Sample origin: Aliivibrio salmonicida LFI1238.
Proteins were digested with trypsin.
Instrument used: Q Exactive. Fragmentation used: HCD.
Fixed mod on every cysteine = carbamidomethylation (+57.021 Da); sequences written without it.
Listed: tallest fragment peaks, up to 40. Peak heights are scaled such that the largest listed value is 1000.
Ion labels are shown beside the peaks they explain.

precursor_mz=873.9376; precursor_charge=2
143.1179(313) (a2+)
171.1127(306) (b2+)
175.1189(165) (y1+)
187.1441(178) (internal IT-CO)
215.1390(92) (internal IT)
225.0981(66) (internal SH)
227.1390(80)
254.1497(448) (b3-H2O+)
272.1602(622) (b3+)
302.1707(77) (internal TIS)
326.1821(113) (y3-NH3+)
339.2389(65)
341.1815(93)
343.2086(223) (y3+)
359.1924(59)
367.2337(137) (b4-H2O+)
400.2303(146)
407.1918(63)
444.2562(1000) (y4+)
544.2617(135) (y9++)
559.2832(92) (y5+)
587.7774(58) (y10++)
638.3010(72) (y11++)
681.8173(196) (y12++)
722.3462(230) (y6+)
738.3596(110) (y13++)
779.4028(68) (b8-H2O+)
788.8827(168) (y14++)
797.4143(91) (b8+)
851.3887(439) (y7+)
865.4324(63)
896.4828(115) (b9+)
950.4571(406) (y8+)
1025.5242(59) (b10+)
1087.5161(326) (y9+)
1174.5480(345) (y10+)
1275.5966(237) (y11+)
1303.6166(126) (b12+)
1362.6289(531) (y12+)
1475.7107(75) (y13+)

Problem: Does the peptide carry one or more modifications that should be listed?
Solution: Negative.

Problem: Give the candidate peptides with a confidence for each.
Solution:
1. GITISTSHVEYDTPAR: 99%

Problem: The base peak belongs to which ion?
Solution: The annotation at m/z 444.2562 is y4+, which stands for the last 4 residues (TPAR), charge 1+.

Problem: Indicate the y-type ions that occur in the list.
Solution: y1, y3, y4, y5, y6, y7, y8, y9, y10, y11, y12, y13 and y14.

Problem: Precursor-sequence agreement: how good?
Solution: Expected m/z 873.9365; deviation +1.3 ppm.

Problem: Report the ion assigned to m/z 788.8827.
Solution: m/z 788.8827 is due to y14++, that is, the last 14 residues (TISTSHVEYDTPAR), charge 2+.